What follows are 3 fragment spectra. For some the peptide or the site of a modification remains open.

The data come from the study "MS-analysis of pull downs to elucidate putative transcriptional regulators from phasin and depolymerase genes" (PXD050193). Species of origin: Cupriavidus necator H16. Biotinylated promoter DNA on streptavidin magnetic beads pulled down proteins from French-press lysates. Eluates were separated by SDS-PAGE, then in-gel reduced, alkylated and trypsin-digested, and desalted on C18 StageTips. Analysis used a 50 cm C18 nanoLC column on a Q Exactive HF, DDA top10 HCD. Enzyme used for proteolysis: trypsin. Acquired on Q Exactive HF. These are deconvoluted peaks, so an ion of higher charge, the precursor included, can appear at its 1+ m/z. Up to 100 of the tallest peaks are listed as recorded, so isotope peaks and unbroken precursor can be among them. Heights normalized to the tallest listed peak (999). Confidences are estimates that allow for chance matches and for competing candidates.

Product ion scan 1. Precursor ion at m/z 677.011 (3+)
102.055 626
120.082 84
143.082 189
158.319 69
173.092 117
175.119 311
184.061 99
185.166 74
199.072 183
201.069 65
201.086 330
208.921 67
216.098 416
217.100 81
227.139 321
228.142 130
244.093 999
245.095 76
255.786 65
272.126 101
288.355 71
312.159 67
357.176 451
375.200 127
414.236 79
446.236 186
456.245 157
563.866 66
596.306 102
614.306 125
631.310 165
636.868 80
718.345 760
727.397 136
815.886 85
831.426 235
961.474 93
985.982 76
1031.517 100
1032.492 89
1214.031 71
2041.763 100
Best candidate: [Carbamidomethyl]-GELVSAIAAEAELSNAAAER (moderate, 70%) / something else (very low, 30%)
Measured neutral mass: 2028.011 Da
Labelled peaks:
| m/z | ion |
|---|---|
| 244.093 | b(2) |
| 718.345 | y(7) |
| 102.055 | imm. E |
| 357.176 | b(3) |
| 216.098 | a(2) |
| 201.086 | int AE |
| 175.119 | y(1) |
| 831.426 | y(8) |
| 143.082 | int AA |
| 446.236 | y(4) |
| 631.310 | y(6) |
| 456.245 | b(4) |
| 727.397 | b(7) |
| 375.200 | y(3) |
| 614.306 | b(6) |
| 173.092 | int AE-CO |
| 596.306 | b(6)-H2O |
| 272.126 | int AAE |
| 1031.517 | y(10) |
| 217.100 | a(2) iso1 |
| 245.095 | b(2) iso1 |

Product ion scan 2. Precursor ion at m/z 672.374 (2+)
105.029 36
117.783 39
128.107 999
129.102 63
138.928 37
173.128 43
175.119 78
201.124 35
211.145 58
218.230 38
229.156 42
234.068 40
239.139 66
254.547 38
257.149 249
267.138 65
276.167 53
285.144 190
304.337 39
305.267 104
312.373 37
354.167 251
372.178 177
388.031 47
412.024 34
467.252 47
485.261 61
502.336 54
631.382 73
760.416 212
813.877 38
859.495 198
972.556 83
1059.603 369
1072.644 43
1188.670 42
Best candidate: [Acetyl]-LESLVEELITR (moderate, 75%) / something else (very low, 25%)
Measured neutral mass: 1342.733 Da
Labelled peaks:
| m/z | ion |
|---|---|
| 128.107 | a(1) |
| 1059.603 | y(9) |
| 354.167 | b(3)-H2O |
| 257.149 | a(2) |
| 760.416 | y(6) |
| 859.495 | y(7) |
| 285.144 | b(2) |
| 372.178 | b(3) |
| 972.556 | y(8) |
| 175.119 | y(1) |
| 631.382 | y(5) |
| 267.138 | b(2)-H2O |
| 485.261 | b(4) |
| 502.336 | y(4) |
| 276.167 | y(2) |
| 467.252 | b(4)-H2O |
| 173.128 | int SL-CO |
| 1188.670 | y(10) |
| 201.124 | int SL |

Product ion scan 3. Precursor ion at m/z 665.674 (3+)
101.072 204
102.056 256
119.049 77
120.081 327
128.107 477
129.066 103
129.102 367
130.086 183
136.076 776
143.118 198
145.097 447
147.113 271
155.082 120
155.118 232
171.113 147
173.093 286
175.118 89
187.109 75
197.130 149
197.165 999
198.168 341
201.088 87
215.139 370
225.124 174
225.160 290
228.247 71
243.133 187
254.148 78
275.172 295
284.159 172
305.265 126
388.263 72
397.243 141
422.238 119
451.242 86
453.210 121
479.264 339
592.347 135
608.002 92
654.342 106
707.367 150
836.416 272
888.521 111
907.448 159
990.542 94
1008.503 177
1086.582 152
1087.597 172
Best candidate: [Delta:H(2)C(2)]-EKIEQYGLTAEDLGFGAK (moderate, 65%) / something else (very low, 35%)
Measured neutral mass: 1994.000 Da
Labelled peaks:
| m/z | ion |
|---|---|
| 136.076 | imm. Y |
| 129.102 | y(1)-H2O |
| 479.264 | y(5) |
| 120.081 | imm. F |
| 275.172 | y(3) |
| 836.416 | y(8) |
| 147.113 | y(1) |
| 102.056 | imm. E |
| 101.072 | imm. Q |
| 130.086 | y(1)-NH3 |
| 1008.503 | y(10) |
| 284.159 | b(2) |
| 907.448 | y(9) |
| 707.367 | y(7) |
| 397.243 | b(3) |
| 592.347 | y(6) |
| 422.238 | y(4) |
| 654.342 | b(5) |